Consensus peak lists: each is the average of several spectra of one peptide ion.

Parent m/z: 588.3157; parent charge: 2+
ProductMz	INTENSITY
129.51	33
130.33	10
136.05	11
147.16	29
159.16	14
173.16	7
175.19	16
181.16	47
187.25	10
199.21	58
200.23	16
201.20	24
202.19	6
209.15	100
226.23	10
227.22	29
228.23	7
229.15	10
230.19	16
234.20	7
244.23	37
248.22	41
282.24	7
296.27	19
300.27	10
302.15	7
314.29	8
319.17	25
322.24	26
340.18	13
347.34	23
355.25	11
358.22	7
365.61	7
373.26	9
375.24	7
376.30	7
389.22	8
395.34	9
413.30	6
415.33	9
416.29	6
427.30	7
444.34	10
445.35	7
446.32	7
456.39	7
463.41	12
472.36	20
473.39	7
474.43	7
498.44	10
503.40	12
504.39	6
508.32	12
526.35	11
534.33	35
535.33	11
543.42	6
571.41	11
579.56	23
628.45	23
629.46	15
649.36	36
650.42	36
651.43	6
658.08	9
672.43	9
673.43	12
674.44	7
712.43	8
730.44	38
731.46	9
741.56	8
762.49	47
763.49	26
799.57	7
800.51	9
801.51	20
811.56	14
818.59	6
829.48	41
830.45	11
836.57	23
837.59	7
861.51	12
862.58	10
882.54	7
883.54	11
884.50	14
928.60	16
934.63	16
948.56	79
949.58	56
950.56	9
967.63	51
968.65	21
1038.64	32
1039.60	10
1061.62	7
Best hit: HAMSVFGVVTK (confident)
Modifications: none
Elemental formula: C53H86N14O14S
Calculated monoisotopic mass: 1174.6169 Da
Matched intensity: 41%
Interpreted peaks:
y(1) 147.16
a(2) 181.16
b(2) 209.15
y(2)-H2O 230.19
y(2) 248.22
b(3)-H2O 322.24
b(3) 340.18
y(3) 347.34
y(7) 2+ 375.24
b(4) 427.30
y(4) 446.32
y(5) 503.40
b(5)-H2O 508.32
b(5) 526.35
parent-H2O 2+ 579.56
y(6) 650.42
y(6) isotope 651.43
b(6) 673.43
b(6) isotope 674.44
b(7)-H2O 712.43
b(7) 730.44
b(7) isotope 731.46
a(8) 801.51
y(8)-H2O 818.59
b(8) 829.48
b(8) isotope 830.45
y(8) 836.57
y(8) isotope 837.59
b(9) 928.60
y(9) 967.63
y(9) isotope 968.65
y(10) 1038.64
y(10) isotope 1039.60

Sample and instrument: The sample under study is from Zea mays. Fragmented by HCD. Fragment m/z values are accurate only to about 0.5.